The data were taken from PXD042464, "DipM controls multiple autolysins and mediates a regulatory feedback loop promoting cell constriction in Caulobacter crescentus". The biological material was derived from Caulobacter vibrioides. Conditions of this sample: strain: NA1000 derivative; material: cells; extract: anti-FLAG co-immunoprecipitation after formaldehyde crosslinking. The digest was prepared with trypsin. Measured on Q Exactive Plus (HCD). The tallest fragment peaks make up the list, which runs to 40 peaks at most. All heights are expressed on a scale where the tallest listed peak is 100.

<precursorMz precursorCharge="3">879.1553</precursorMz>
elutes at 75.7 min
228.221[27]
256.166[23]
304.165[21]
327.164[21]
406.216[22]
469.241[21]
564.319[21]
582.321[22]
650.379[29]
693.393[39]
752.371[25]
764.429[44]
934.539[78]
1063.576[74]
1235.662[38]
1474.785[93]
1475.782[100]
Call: AALPAGTPLIQQPAATAEGLALYLER
Confidence: 0.90
Runners-up: none close
Mods: none; Chemical formula: C119H195N31O36; Calculated mass: 2634.4381 Da; Mass error: +2.3 ppm; Share of listed intensity explained: 82%; Bonds covered: 9 of 25; Protein: Glutamate racemase (murI, A0A0H3CCL4); Residues: 217-242; Taxon: Caulobacter vibrioides; Residues whose order the peaks leave open: A1-L3, P4-T7, P8-Q12, P13-A15, T16-A17, G19-L20, L22-L24, E25-R26
Peak labels:
228.221[27] ?
256.166[23] b3
304.165[21] y2
327.164[21] int PAGT
406.216[22] ?
469.241[21] ?
564.319[21] b7-H2O
582.321[22] b7
650.379[29] ?
693.393[39] y5
752.371[25] ?
764.429[44] y6
934.539[78] y8
1063.576[74] y9
1235.662[38] y11
1474.785[93] y14
1475.782[100] y14 M+1